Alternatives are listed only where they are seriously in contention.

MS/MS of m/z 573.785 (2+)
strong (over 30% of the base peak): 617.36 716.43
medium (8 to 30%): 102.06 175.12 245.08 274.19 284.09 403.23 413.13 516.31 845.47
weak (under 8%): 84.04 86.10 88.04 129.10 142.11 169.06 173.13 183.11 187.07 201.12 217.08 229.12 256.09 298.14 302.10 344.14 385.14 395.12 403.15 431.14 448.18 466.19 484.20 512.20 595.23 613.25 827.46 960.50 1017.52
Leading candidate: EGDEVTIEVR 0.99
PTMs: none
Molecular formula: C47H79N13O20
Theoretical neutral mass: 1145.5564 Da
Explained intensity: 90%
Backbone bonds with an ion: 9 of 9
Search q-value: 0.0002
Protein: Putative Surface associated S-layer protein (NCAV_0187, A0A2K5AP30)
Measured neutral mass: 1145.555 Da
Residues the ladder does not order: none
Peak assignments: y5 (617.36), y6 (716.43), b3-18 (284.09), DE internal (245.08), y2 (274.19), y4 (516.31), y3 (403.23), b4-18 (413.13), a1 (102.06), y7 (845.47), y1 (175.12), y8 (960.50), b2-18 (169.06), b3 (302.10), immonium L/I (86.10), immonium D (88.04), b4 (431.14), immonium E-18 (84.04), y9 (1017.52), VT internal (201.12), VT-28 internal (173.13), y7-18 (827.46), b6-18 (613.25), EV internal (229.12), DEV internal (344.14), b5-18 (512.20), a4 (403.15), VT-18 internal (183.11), b2 (187.07), DE-28 internal (217.08)

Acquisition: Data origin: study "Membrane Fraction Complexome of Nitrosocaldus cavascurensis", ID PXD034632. The sample was obtained from Candidatus Nitrosocaldus cavascurensis. The study investigates the subunit composition of the archaeal ammonia monooxygenase (AMO) complex using blue-native PAGE complexome profiling of membrane protein complexes. This dataset covers the thermophilic ammonia-oxidizing archaeon Nitrosocaldus cavascurensis, grown as a bioreactor batch culture; selected gel bands from one membrane preparation were analysed by mass spectrometry. Recorded for this sample: material: cell membrane fraction; medium: freshwater medium with 1 mM ammonium chloride and 1 mM pyruvate; setting: bioreactor batch culture at 68 °C, pH 7.0; extract: n-dodecyl-beta-D-maltoside solubilized membrane proteins, blue-native PAGE gel bands. Digestion protease: trypsin. Analysis was carried out on Q Exactive HF. Multiply charged fragments may be listed at their singly charged m/z, since the data were charge-deconvoluted.